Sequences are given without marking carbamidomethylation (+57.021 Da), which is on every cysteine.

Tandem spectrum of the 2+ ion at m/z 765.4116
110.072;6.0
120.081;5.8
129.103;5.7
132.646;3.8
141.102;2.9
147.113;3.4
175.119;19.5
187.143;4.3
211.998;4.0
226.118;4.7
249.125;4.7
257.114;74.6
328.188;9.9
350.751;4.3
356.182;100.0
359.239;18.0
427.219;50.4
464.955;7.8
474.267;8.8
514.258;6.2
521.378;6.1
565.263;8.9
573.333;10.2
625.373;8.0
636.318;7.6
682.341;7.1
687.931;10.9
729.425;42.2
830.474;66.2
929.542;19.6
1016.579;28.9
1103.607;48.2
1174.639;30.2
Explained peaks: 175.119 (y1) | 359.239 (y3) | 474.267 (y4) | 573.333 (y5) | 729.425 (y7) | 830.474 (y8) | 929.542 (y9) | 1016.579 (y10) | 1103.607 (y11) | 1174.639 (y12) | 257.114 (b2) | 356.182 (b3) | 427.219 (b4) | 682.341 (b7-H2O) | 328.188 (a3)
Rank 1: [+42.0106]-DVVASSVTGVVDLAR
Reliability: very strong, 99%
Not ruled out: nothing close
Theoretical neutral mass: 1528.8097 Da; Error: -0.7 ppm; Precursor neutral mass: 1528.809 Da; Order not fixed by the main ion series: D1-V2, G9-V10, L13-A14

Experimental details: Sample organism: Homo sapiens. The proteins were cleaved with trypsin. The spectra were recorded with HCD fragmentation.